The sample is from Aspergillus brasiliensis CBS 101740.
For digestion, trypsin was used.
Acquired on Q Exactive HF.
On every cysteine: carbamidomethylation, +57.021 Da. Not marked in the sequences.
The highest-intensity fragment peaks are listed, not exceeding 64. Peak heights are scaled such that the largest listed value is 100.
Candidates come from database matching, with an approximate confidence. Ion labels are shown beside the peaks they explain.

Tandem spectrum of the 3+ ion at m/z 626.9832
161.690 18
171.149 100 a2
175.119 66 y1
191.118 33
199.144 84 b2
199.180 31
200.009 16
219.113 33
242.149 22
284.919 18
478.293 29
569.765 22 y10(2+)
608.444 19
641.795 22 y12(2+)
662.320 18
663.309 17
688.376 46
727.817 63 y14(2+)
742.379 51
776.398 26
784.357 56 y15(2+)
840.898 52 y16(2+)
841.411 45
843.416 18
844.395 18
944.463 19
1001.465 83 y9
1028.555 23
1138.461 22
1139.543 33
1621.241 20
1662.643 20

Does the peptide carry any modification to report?
The answer is no.

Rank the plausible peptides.
VVLLGDGSHGTSEFYAAR (prob. 0.99)

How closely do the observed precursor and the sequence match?
m/z (calc) = 626.9830; error = +0.3 ppm.

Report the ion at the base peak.
What appears at m/z 171.149 is a2, namely the first 2 residues (VV), charge 1+, minus CO.